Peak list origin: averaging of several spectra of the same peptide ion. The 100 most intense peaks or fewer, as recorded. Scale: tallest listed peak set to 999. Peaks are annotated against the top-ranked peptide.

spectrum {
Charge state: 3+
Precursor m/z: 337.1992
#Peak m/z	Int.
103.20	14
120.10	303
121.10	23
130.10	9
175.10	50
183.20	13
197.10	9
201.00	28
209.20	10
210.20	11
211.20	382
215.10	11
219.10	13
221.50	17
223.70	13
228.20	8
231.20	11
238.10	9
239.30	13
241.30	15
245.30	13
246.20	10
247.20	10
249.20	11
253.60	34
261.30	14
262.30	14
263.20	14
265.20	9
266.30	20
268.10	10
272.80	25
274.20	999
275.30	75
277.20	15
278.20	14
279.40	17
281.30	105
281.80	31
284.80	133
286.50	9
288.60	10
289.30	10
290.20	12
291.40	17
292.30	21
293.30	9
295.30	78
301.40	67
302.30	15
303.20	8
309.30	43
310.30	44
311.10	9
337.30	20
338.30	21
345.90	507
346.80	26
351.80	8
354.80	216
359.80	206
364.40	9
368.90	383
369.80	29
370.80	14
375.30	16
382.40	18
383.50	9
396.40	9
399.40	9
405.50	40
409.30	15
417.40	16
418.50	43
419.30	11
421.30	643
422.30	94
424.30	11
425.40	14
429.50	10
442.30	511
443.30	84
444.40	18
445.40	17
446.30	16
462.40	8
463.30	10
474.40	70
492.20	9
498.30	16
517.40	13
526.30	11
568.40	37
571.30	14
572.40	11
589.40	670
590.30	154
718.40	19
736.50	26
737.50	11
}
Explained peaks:
mz,ion
274.20,y(2)
589.40,b(5)
421.30,y(3)
442.30,b(4)
368.90,b(6) 2+
211.20,y(3) 2+ or b(2)-NH3
120.10,immonium F
359.80,b(6)-H2O 2+
590.30,b(5) 13C
284.80,y(4) 2+
422.30,y(3) 13C
443.30,b(4) 13C
295.30,b(5) 2+
175.10,y(1)
310.30,b(3)-NH3
418.50,b(7) 2+
309.30,b(3)-H2O
568.40,y(4)
736.50,b(6)
737.50,b(6) 13C
Call: KVVDFFVR [fairly confident]
Mods: none
Molecular formula: C49H76N12O11
Theoretical neutral mass: 1008.5757 Da
Explained intensity: 70%
Cleavages seen: 4 of 7

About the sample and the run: Organism: Escherichia coli. These are CID spectra. The fragment scans are low resolution (about ±0.5 m/z).